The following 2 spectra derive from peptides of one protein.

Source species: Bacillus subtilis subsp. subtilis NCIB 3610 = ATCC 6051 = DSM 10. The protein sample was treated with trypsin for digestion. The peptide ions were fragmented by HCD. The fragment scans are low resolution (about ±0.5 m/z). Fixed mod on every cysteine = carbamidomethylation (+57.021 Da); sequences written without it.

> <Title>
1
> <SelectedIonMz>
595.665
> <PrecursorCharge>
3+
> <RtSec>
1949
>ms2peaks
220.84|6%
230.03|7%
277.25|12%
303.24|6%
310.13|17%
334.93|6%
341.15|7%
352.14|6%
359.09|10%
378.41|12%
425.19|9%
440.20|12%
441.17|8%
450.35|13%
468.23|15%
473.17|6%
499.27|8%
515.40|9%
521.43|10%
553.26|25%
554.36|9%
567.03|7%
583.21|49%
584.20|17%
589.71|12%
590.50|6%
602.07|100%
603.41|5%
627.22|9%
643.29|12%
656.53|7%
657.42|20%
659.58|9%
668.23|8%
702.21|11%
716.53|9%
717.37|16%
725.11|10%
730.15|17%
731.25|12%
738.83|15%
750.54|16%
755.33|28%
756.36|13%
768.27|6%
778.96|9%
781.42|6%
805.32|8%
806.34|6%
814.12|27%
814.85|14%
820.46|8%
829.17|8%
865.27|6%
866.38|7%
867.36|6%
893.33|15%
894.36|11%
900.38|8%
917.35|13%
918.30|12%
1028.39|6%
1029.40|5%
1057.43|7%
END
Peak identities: 303.24 y2 +RK; 440.20 y3 +H; 553.26 y4 +L; 277.25 y4^2; 668.23 y5 +D; 755.33 y6 +S; 378.41 y6^2; 814.12 y14^2; 230.03 b3 +SAA; 499.27 b5 +LR; 917.35 b9; 900.38 b9-NH3; 450.35 b9-H2O^2; 589.71 precursor-H2O^3; 554.36 y4 M+1; 756.36 y6 M+1
Top candidate: SAALRPFSSLSDLHRK - near certain

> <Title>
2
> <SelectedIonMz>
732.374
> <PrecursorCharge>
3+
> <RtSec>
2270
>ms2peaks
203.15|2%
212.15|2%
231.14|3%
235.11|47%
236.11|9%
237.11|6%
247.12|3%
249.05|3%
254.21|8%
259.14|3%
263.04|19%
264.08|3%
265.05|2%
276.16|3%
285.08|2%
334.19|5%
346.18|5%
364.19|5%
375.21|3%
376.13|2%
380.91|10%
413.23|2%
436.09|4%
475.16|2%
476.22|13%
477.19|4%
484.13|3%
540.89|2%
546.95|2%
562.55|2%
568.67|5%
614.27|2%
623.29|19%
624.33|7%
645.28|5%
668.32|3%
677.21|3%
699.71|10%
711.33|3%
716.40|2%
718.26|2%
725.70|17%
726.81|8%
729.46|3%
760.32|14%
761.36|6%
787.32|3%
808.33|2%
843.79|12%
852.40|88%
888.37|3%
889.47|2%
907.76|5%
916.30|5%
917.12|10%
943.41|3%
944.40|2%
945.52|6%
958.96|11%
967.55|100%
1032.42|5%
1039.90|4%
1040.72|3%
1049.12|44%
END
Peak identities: 276.16 y2 +TR; 375.21 y3 +V; 476.22 y4 +T; 623.29 y5 +F; 760.32 y6 +H; 380.91 y6^2; 888.37 y7 +Q; 725.70 y12^2; 852.40 y14^2 +PR; 699.71 y17^3 +YTE; 263.04 b2 +VY; 364.19 b3 +T; 259.14 y2-NH3; 475.16 b4-H2O; 235.11 a2; 477.19 y4 M+1; 624.33 y5 M+1; 761.36 y6 M+1
Top candidate: VYTEPRPPYGFQHFTVTR - near certain

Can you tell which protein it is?
Uric acid degradation bifunctional protein PucL (pucL, O32141).

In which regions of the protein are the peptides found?
SAALRPFSSLSDLHRK (33-48), VYTEPRPPYGFQHFTVTR (458-475).

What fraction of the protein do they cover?
The covered part amounts to 34 of 494 residues (7%).